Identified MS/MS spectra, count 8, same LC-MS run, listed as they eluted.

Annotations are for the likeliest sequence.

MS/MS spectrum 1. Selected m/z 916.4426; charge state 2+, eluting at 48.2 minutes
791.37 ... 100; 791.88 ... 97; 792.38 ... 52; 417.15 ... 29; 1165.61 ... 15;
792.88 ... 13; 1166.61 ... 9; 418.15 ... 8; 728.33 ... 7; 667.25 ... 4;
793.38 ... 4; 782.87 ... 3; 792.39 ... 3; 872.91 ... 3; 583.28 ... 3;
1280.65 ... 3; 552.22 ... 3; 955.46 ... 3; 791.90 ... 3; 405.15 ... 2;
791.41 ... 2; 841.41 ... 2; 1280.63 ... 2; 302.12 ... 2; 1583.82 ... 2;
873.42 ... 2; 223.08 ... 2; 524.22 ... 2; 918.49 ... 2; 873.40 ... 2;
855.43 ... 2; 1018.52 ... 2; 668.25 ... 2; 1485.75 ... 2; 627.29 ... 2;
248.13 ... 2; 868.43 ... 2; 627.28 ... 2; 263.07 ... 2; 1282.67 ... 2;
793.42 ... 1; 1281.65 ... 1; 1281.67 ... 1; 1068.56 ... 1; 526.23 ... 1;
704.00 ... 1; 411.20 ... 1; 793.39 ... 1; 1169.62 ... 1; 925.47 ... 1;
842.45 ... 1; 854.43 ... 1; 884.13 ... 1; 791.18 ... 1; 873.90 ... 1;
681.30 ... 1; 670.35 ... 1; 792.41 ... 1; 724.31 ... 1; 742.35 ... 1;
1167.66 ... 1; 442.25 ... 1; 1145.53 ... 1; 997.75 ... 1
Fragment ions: 248.13 y2, 405.15 b4, 411.20 y3, 526.23 y4, 552.22 b5, 583.28 y10^2, 627.29 y5, 667.25 b6, 668.25 b6 iso1, 728.33 y6, 791.37 y14^2, 841.41 y7, 842.45 y7 iso1, 872.91 y15^2, 955.46 y8, 1165.61 y10, 1166.61 y10 iso1, 1280.65 y11, 1281.65 y11 iso1
Top candidate: SYPGFDPLNLTTDYTK, high
Modifications: none
Matched intensity: 38%
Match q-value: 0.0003
Measured neutral mass: 1830.871 Da

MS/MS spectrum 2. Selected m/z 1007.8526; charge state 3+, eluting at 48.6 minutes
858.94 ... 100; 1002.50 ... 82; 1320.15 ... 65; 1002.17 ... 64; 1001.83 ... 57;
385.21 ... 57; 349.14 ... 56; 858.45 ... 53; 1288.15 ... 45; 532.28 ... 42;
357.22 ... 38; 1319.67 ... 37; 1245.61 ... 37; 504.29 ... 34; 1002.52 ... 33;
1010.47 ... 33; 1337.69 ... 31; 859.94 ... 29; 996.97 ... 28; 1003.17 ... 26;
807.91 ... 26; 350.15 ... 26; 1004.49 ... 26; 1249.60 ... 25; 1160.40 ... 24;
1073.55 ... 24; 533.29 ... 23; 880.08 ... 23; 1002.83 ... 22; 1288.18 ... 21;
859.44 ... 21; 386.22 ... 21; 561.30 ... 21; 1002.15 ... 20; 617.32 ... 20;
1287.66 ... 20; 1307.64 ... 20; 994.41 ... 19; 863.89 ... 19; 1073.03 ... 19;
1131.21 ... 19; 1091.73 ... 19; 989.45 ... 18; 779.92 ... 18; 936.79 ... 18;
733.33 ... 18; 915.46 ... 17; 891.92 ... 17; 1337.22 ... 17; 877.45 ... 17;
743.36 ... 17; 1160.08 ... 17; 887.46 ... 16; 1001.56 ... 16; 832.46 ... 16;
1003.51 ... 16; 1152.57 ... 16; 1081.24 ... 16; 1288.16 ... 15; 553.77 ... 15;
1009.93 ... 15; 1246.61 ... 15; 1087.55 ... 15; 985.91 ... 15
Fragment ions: 349.14 y3, 385.21 b4, 386.22 b4 iso1, 532.28 b5, 561.30 y5, 779.92 b17^2, 807.91 b18^2, 858.94 b19^2, 863.89 y17^2, 877.45 y8, 880.08 y27^3, 887.46 b20^2, 891.92 y18^2, 915.46 b21^2, 936.79 y29^3, 989.45 y9-17, 996.97 y20^2, 1002.17 precursor-18^3, 1073.03 b23^2, 1160.40 y23^2, 1245.61 y26^2, 1249.60 y11, 1288.15 b27^2, 1337.22 b28^2
Top candidate: LTGIFGGGKPTPLGGGFGTGGWETNTLVSDK, very high
Modifications: none
Matched intensity: 42%
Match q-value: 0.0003
Measured neutral mass: 3020.536 Da

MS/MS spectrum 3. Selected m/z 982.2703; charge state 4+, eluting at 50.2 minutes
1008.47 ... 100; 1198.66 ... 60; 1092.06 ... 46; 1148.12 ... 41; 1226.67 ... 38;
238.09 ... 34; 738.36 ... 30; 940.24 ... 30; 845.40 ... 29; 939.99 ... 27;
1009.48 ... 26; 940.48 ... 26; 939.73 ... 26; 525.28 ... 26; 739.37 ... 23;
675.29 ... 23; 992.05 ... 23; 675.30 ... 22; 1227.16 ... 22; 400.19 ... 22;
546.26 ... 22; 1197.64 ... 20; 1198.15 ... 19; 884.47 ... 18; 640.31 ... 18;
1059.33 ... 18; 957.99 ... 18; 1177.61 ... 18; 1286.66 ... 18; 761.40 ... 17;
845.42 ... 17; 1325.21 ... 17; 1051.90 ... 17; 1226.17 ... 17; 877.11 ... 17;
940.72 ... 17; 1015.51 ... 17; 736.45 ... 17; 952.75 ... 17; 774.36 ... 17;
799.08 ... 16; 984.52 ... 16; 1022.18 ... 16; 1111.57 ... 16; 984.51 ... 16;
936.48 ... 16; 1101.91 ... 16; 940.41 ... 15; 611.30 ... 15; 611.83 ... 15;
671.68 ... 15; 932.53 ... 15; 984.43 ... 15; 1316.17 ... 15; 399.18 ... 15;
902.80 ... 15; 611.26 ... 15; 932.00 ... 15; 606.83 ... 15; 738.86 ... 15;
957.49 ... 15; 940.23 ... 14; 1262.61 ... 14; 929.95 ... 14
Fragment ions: 399.18 y3, 546.26 y4, 675.29 y5, 736.45 b8, 738.36 y13^2, 774.36 y6, 845.40 y7, 932.00 b20-18^2, 1008.47 y8, 1009.48 y8 iso1, 1092.06 y20^2 or b23^2, 1148.12 b24^2, 1197.64 b25^2, 1226.67 b26^2, 1286.66 y24^2, 1316.17 b28-18^2, 1325.21 b28^2
Top candidate: VAPGAKVLYLGAASGTTVSHVSDIVGPTGIVYAVEFSHR, very high
Modifications: none
Matched intensity: 35%
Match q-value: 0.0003
Measured neutral mass: 3925.052 Da

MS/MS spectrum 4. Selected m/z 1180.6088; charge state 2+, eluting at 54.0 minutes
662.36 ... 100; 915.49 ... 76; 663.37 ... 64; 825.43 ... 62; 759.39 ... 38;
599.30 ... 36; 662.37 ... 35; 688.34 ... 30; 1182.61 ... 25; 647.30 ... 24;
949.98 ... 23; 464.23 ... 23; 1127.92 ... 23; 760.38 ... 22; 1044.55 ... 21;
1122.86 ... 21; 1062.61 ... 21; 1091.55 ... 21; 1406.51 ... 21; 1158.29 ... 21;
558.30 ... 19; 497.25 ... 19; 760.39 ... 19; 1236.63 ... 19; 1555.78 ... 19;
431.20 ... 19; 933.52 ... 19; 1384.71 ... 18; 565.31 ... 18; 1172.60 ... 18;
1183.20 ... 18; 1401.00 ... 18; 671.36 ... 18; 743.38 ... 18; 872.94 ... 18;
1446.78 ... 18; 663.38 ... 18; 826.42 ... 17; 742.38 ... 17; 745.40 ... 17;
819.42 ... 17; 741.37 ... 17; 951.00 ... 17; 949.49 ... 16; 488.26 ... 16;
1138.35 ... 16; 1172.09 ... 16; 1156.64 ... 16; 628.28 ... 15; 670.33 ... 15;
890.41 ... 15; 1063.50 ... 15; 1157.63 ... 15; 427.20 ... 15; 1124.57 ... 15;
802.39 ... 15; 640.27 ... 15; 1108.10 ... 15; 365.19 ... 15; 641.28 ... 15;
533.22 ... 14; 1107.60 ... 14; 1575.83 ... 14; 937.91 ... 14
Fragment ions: 365.19 y3, 488.26 a5, 565.31 y5, 599.30 b6-18, 662.36 y6, 670.33 b7-18, 688.34 b7, 741.37 b8-18, 759.39 b8, 760.38 b8 iso1, 825.43 y7, 826.42 y7 iso1, 915.49 b10, 1156.64 b12
Top candidate: ISAMITAAGVQIESYYPSLFAK, very high
Modifications: none
Matched intensity: 33%
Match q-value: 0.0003
Measured neutral mass: 2359.203 Da

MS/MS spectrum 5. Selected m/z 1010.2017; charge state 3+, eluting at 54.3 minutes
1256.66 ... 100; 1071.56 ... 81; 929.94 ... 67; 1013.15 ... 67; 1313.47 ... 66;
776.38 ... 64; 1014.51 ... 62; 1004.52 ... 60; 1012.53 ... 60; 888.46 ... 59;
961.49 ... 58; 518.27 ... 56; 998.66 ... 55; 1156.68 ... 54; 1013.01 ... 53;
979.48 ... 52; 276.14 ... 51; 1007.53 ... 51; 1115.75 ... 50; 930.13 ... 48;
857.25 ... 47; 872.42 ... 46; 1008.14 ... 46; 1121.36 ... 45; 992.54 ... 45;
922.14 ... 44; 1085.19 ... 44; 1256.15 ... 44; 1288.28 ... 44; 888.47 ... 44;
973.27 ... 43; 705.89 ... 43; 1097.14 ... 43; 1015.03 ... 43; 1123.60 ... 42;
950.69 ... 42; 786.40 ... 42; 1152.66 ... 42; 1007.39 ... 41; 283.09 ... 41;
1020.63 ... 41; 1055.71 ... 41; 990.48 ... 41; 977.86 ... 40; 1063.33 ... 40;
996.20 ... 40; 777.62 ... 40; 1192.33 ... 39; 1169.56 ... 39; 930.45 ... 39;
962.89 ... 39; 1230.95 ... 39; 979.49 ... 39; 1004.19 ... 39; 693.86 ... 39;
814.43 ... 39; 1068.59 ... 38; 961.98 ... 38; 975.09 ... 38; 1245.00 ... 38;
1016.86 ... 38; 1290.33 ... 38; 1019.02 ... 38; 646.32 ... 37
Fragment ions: 276.14 b2, 518.27 b4, 646.32 b6, 786.40 y6, 857.25 y7, 888.46 b8, 929.94 y16^2, 961.49 b18^2 or y26^3, 979.48 y17^2, 1004.52 precursor-18^3, 1014.51 y18^2, 1071.56 y19^2, 1192.33 y21^2, 1256.15 y23^2
Top candidate: FKEIGAELLAVSVDSQFSHLAWINTPR, high
Modifications: none
Matched intensity: 25%
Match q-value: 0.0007
Measured neutral mass: 3027.583 Da

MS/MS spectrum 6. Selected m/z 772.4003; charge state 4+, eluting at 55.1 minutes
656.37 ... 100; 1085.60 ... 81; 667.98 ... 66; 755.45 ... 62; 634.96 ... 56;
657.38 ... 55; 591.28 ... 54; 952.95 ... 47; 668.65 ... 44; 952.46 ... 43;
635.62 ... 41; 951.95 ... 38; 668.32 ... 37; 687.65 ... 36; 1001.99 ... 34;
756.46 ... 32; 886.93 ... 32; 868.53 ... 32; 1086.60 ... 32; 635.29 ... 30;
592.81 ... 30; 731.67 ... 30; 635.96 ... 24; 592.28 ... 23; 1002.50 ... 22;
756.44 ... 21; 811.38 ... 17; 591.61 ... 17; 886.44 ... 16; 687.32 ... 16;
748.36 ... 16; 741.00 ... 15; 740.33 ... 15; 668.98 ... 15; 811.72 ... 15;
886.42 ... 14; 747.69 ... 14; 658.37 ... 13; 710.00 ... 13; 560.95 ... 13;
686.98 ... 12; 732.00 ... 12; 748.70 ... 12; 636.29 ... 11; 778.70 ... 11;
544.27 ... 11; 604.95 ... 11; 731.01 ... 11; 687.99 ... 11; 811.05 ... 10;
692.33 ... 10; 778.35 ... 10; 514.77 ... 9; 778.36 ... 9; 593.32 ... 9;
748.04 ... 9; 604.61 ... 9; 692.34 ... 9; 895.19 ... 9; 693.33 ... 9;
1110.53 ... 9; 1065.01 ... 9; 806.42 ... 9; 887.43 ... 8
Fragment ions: 635.29 b16^3, 656.37 y6, 657.38 y6 iso1, 668.32 b17^3 or b6-18, 755.45 y7, 756.44 y7 iso1, 806.42 b14^2, 868.53 y8, 951.95 b16^2, 952.95 y17^2, 1001.99 b17^2, 1085.60 y10, 1086.60 y10 iso1
Top candidate: MRVAEVFHGRLAMLC(+57.02)MVGC(+57.02)IVPELLGK, high
Modifications: carbamidomethylation on C15 and carbamidomethylation on C19
Matched intensity: 37%
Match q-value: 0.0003
Measured neutral mass: 3085.572 Da

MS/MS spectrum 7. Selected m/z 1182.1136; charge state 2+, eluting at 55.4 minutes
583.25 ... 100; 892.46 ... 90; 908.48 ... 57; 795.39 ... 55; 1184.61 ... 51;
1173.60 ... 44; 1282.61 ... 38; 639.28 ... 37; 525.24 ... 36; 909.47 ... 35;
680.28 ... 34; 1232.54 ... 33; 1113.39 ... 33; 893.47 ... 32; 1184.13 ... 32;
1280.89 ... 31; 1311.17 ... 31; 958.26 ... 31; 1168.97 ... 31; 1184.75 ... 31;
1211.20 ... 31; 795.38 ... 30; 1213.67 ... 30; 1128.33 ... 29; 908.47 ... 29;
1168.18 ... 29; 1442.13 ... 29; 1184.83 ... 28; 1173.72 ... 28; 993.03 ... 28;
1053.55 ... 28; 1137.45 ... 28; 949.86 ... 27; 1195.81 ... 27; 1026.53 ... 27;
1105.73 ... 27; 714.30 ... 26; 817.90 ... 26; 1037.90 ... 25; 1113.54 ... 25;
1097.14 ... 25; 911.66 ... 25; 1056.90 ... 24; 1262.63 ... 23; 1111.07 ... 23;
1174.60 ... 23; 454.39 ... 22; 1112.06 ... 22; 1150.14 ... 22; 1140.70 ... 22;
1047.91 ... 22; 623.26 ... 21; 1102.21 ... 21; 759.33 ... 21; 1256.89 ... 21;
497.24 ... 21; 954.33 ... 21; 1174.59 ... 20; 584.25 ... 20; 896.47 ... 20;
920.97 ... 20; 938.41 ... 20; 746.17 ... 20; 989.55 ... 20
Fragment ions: 497.24 a6, 525.24 b6, 583.25 y5, 584.25 y5 iso1, 639.28 b7, 795.38 y7 or b9, 892.46 y8, 893.47 y8 iso1, 908.48 b10, 909.47 b10 iso1, 1053.55 y20^2, 1111.07 y21^2
Top candidate: AADGPLNGVLGYTELPLVSSDFK, high
Modifications: none
Matched intensity: 26%
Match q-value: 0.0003
Measured neutral mass: 2362.213 Da

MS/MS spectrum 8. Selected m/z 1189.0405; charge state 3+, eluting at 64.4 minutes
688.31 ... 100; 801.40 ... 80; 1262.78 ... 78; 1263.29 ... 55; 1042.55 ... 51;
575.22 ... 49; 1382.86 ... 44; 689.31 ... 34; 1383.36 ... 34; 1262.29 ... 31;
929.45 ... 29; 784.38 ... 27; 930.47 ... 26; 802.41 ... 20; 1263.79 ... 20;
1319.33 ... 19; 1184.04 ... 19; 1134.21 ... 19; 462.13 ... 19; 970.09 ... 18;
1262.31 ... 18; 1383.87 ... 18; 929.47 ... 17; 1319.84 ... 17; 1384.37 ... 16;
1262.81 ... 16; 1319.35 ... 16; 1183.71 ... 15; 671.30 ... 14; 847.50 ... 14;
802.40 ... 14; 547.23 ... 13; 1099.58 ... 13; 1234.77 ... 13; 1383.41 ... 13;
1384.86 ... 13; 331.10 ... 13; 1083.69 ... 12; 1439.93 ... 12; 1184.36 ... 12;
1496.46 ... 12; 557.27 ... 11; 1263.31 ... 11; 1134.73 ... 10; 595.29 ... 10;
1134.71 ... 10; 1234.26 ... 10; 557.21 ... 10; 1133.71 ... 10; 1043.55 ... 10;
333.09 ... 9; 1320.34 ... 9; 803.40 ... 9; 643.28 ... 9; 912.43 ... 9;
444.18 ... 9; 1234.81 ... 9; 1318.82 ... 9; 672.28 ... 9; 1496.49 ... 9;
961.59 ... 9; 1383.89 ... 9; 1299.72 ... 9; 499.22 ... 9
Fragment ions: 333.09 b3, 444.18 b4-18, 462.13 b4, 547.23 a5, 557.27 b5-18, 575.22 b5, 671.30 b6-17, 688.31 b6, 689.31 b6 iso1, 784.38 b7-17, 801.40 b7, 802.40 b7 iso1, 847.50 y7, 912.43 b8-17, 929.45 b8, 970.09 y18^2, 1042.55 b9, 1043.55 b9 iso1, 1083.69 y20^2, 1099.58 b10, 1134.21 y21^2, 1234.26 y23^2, 1262.78 y24^2, 1299.72 b12, 1318.82 y25^2, 1382.86 y26^2
Top candidate: MNSELLIQLGSLTLITLTGPLIIGIIFIRKGNL, high
Modifications: none
Matched intensity: 55%
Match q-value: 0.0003
Measured neutral mass: 3564.100 Da

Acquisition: Sample from Euglena gracilis. The sample: strain: NIES-48; material: cells; treatment: anaerobic (sealed, dark, no shaking, 2 days); medium: nitrogen-free modified Cramer-Myers medium pH 3.5; extract: K-epsilon-GG ubiquitin remnant peptide enrichment; method: timsTOF HT, 60 min gradient, DDA. The proteins had been digested by trypsin. Expect fragment mass errors of up to 0.5 m/z.